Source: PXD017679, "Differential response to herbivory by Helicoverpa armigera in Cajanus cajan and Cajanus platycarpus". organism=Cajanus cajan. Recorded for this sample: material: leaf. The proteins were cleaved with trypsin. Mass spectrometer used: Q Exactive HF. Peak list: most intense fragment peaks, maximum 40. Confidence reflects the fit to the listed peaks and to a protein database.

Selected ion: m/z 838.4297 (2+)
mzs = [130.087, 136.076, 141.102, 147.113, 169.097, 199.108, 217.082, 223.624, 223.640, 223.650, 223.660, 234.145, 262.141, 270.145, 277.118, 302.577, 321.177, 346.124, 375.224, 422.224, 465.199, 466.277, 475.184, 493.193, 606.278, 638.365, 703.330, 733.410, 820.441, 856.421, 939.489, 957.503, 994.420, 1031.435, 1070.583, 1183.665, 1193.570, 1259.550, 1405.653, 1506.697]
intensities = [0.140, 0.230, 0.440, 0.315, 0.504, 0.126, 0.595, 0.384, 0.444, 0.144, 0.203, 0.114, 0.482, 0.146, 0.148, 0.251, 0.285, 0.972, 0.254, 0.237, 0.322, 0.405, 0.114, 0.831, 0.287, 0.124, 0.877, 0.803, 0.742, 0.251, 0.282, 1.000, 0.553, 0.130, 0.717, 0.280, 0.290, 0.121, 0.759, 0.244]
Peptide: TDEFIIHSPTLTSSK [near certain]
Molecular formula: C74H118N18O26
Precursor error: -1.0 ppm
Intensity explained: 55%
Bond coverage: 11 of 14
Source protein: Acyl-coenzyme A oxidase (KK1_013466, A0A151TJD3)
Protein's organism: Cajanus cajan
Precursor neutral mass: 1674.845 Da
Residues the ladder does not order: T1-D2, P9-L11
Fragment ions: y1-NH3 130.087, y1 147.113, internal PT 199.108, b2 217.082, y2 234.145, internal EF 277.118, y3 321.177, b3 346.124, y4 422.224, a4 465.199, b4-H2O 475.184, b4 493.193, b5 606.278, y7 733.410, y8 820.441, b7 856.421, y9-H2O 939.489, y9 957.503, y10 1070.583, y11 1183.665